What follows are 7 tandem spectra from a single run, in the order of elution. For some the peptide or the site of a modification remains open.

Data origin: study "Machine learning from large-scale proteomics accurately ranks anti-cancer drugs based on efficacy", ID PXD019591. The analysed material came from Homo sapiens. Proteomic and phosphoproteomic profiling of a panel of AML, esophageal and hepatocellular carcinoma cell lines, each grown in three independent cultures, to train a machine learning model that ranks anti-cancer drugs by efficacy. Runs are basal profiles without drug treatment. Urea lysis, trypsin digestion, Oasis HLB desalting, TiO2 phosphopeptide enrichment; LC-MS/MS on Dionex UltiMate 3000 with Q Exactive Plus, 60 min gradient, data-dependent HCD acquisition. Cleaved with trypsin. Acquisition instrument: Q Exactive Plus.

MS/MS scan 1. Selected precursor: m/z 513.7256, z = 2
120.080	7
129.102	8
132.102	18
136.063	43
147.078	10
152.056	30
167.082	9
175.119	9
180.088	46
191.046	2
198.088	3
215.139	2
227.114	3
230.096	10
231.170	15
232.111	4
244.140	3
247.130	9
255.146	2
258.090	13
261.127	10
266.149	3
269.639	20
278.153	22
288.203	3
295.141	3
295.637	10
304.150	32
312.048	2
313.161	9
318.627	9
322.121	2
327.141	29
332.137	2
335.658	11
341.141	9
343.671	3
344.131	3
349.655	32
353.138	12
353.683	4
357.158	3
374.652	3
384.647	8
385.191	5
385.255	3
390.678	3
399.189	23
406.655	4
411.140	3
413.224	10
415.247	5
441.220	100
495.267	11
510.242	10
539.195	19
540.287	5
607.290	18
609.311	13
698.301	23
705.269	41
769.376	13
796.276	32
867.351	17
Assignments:
* 132.102 = y1
* 231.170 = y2
* 244.140 = b2
* 411.140 = b3
* 539.195 = b4
* 318.627 = b5(2+)
* 796.276 = b6
* 227.114 = b2-NH3
* 313.161 = b3-H3PO4
* 441.220 = b4-H3PO4
* 269.639 = b5-H3PO4(2+)
* 698.301 = b6-H3PO4
* 349.655 = b6-H3PO4(2+)
* 399.189 = b7-H3PO4(2+)
* 357.158 = int PC(cam)V
First choice: SRS(ph)QPC(cam)VL (good, 95%)
Source protein: Protein FAM53B (FAM53B, Q14153) | Location: 266-273 | Neutral mass: 1025.437 Da | Order taken from the database: S1-R2

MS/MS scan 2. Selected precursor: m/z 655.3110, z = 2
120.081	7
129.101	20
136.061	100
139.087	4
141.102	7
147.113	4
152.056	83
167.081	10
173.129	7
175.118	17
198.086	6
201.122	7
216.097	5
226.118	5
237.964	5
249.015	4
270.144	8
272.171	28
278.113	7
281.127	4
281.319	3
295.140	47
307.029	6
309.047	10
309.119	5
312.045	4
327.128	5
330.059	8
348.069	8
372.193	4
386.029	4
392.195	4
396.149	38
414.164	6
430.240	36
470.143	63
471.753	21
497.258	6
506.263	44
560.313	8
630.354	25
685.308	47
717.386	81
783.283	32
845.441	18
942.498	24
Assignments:
* 175.118 = y1
* 430.240 = y4
* 630.354 = y6
* 717.386 = y7
* 845.441 = y8
* 942.498 = y9
* 471.753 = y9(2+)
* 201.122 = b2
* 506.263 = y10-H3PO4(2+)
* 270.144 = b3-H3PO4
* 173.129 = a2
First choice: SLS(ph)PQSSLPASR (firm, 99%)
Source protein: PDZ and LIM domain protein 2 (PDLIM2, Q96JY6) | Location: 264-275 | Neutral mass: 1308.607 Da | Order taken from the database: S1-L2, S7-L8, P9-S11

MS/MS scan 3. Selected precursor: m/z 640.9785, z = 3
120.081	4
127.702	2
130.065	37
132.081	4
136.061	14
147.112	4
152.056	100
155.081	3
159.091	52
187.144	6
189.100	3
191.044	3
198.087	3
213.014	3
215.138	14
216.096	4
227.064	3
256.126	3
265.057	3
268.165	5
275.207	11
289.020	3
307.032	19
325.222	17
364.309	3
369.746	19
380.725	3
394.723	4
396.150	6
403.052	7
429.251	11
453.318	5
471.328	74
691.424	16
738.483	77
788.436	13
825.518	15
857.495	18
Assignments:
* 147.112 = y1
* 275.207 = y2
* 471.328 = y4
* 738.483 = y7
* 369.746 = y7(2+)
* 825.518 = y8
* 216.096 = b2
* 453.318 = y4-H2O
* 198.087 = b2-H2O
* 256.126 = int SPA
* 265.057 = int S(ph)P
* 268.165 = int PAV
* 325.222 = int PVK
* 159.091 = imm. W
First choice: QSQS(ph)PSTNWSPAVPVKK (fair, 80%) or QSQSPS(ph)TNWSPAVPVKK (speculative, 5%) or another sequence or form (speculative, 15%)
Positional isomers that this scan does not fully resolve.
Source protein: Serine/arginine repetitive matrix protein 1 (SRRM1, Q8IYB3) | Location: 772-788 | Neutral mass: 1919.914 Da

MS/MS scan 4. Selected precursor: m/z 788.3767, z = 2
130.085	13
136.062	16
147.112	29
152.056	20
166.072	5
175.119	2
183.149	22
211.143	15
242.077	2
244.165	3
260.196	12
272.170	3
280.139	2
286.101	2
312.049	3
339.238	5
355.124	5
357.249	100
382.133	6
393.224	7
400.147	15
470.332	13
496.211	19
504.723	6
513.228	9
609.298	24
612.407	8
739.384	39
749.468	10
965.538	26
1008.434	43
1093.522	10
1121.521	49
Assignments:
* 147.112 = y1
* 260.196 = y2
* 357.249 = y3
* 470.332 = y4
* 612.407 = y6
* 749.468 = y7
* 965.538 = y9
* 130.085 = y1-NH3
* 339.238 = y3-H2O
* 286.101 = b3-H3PO4
* 400.147 = b4-H3PO4
* 513.228 = b5-H3PO4
* 1008.434 = b10-H3PO4
* 504.723 = b10-H3PO4(2+)
* 1121.521 = b11-H3PO4
* 739.384 = precursor-H3PO4(2+)
* 183.149 = int IP-CO
* 211.143 = int IP
* 280.139 = int HAA
* 393.224 = int HAAI
First choice: S(ph)DTNLSEHAAIPLK (fair, 80%) or SDT(ph)NLSEHAAIPLK (speculative, 15%)
Positional isomers that this scan does not fully resolve.
Source protein: Dedicator of cytokinesis protein 2 (DOCK2, Q92608) | Location: 1731-1744 | Neutral mass: 1574.739 Da

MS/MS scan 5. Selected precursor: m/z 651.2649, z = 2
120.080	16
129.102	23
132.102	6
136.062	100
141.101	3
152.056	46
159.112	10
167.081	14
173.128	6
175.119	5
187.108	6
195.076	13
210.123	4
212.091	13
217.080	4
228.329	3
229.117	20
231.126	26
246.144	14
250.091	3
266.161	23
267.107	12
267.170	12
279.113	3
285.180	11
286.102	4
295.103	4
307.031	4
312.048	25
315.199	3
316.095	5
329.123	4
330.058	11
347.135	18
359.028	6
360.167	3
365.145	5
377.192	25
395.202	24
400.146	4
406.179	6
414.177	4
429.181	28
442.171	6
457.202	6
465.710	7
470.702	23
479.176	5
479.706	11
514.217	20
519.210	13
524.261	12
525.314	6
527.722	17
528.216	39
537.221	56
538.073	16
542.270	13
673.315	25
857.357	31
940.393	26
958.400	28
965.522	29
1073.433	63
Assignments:
* 132.102 = y1
* 246.144 = y2
* 266.161 = b2
* 395.202 = b3
* 542.270 = b4
* 673.315 = b5
* 229.117 = y2-NH3
* 377.192 = b3-H2O
* 524.261 = b4-H2O
* 857.357 = b7-H3PO4
* 429.181 = b7-H3PO4(2+)
* 958.400 = b8-H3PO4
* 479.706 = b8-H3PO4(2+)
* 414.177 = int HEF
* 120.080 = imm. F
First choice: KHEFMS(ph)DTNL (firm, 98%)
Source protein: Dedicator of cytokinesis protein 2 (DOCK2, Q92608) | Location: 1726-1735 | Neutral mass: 1300.515 Da | Order taken from the database: K1-H2, S6-T8

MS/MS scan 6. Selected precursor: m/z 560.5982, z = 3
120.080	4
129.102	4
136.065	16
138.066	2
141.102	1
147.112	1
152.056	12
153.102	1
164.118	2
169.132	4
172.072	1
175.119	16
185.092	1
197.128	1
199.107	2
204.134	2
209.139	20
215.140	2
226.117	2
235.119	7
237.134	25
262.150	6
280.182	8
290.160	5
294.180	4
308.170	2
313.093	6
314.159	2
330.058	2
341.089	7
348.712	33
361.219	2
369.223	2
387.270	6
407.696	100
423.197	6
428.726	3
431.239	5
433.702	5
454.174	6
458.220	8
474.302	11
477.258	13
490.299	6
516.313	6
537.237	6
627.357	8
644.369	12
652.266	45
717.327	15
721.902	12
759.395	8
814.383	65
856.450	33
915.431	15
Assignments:
* 175.119 = y1
* 262.150 = y2
* 361.219 = y3
* 474.302 = y4
* 717.327 = y5
* 814.383 = y6
* 407.696 = y6(2+)
* 915.431 = y7
* 458.220 = y7(2+)
* 237.134 = b2
* 308.170 = b3
* 423.197 = b4
* 537.237 = b5
* 652.266 = b6
* 433.702 = b8(2+)
* 290.160 = b3-H2O
* 209.139 = a2
* 197.128 = int IT-H2O
* 199.107 = int TP
* 215.140 = int IT
* 313.093 = int PY(ph)-CO
* 341.089 = int PY(ph)
* 454.174 = int PY(ph)L
First choice: HVADNDITPY(ph)LVSR (firm, 99%)
Source protein: Serine/threonine-protein kinase PRP4 homolog (PRP4K, Q13523) | Location: 840-853 | Neutral mass: 1678.773 Da | Order taken from the database: H1-V2

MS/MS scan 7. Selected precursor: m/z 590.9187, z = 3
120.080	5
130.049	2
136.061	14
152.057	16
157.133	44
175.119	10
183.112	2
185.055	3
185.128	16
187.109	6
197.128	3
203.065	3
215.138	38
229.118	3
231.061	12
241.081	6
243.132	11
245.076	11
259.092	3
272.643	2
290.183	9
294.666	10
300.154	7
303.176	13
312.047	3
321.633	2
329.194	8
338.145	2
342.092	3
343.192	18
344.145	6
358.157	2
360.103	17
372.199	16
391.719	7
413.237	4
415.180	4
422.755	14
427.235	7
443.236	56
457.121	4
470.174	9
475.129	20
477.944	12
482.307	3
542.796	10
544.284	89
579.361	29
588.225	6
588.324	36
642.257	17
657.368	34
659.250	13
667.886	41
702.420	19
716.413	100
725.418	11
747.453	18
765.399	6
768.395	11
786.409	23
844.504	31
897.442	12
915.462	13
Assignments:
* 175.119 = y1
* 303.176 = y2
* 470.174 = y3
* 642.257 = y5
* 321.633 = y5(2+)
* 185.128 = b2
* 300.154 = b3
* 415.180 = b4
* 659.250 = b6
* 372.199 = y3-H3PO4
* 443.236 = y4-H3PO4
* 544.284 = y5-H3PO4
* 272.643 = y5-H3PO4(2+)
* 657.368 = y6-H3PO4
* 786.409 = y7-H3PO4
* 157.133 = a2
* 342.092 = int DDE-H2O
* 344.145 = int LDD
* 358.157 = int VEE
* 360.103 = int DDE
* 475.129 = int DDED
First choice: ALDDEDVEELTAS(ph)QR (firm, 99%)
Source protein: DNA replication licensing factor MCM2 (MCM2, P49736) | Location: 96-110 | Neutral mass: 1769.734 Da | Order taken from the database: A1-L2, E5-D6, V7-L10, T11-A12